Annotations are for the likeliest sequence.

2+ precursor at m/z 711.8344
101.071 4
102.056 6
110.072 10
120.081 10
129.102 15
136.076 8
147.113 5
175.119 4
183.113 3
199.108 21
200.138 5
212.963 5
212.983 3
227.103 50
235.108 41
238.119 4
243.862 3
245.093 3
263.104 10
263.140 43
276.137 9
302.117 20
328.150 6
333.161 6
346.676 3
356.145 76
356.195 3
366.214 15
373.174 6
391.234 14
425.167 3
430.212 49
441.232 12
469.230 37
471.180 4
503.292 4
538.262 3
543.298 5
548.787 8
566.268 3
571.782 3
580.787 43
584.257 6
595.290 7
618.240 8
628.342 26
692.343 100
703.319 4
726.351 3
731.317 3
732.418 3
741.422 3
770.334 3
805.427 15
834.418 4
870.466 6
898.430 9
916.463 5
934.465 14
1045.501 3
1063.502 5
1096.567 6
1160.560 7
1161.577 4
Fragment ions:
y2: 263.14
y3: 391.23
y4: 538.26
y5: 595.29
y6: 692.34
y6++: 346.68
y7: 805.43
y8: 934.47
y9: 1063.50
y10: 1160.56
y10++: 580.79
b2: 263.10
b5: 618.24
b6: 731.32
y6-CH4SO: 628.34
y8-CH4SO: 870.47
y8-H2O: 916.46
y9-H2O: 1045.50
y10-CH4SO: 1096.57
y10-CH4SO++: 548.79
y10-H2O++: 571.78
b2-H2O: 245.09
b4-H2O: 471.18
a2: 235.11
precursor-NH3++: 703.32
int. PE-CO: 199.11
int. PE: 227.10
int. M[Oxidation]K: 276.14
int. PGM[Oxidation]: 302.12
int. GM[Oxidation]K: 333.16
int. PEE: 356.15
int. PGM[Oxidation]K: 430.21
int. PEEL: 469.23
imm(E): 102.06
imm(F): 120.08
Interpretation: DFPEELPGM[Oxidation]KPF (confident, 98%)
Mods: oxidation on M9
Molecular formula: C66H95N13O20S
Calculated monoisotopic mass: 1421.6537 Da
Precursor error: +0.4 ppm
Share of listed intensity explained: 81%
Backbone bonds with an ion: 9 of 11
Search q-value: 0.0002
Protein match: Methylmalonyl-CoA mutase, mitochondrial (MMUT, A0A3Q1LHQ2)
Residues: 101-112
Species: Bos taurus
Precursor neutral mass: 1421.654 Da
Peptide ends: one end was not made by the enzyme
Order not shown by the fragments: D1-F2, P11-F12

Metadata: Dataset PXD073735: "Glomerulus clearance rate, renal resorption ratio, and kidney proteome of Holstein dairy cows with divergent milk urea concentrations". Organism(s): Bos taurus. Sample details: strain: German Holstein; material: kidney cortex and medulla; medium: total mixed ration, 15% crude protein. Protease for the digest: trypsin. Spectra were acquired on Q Exactive HF.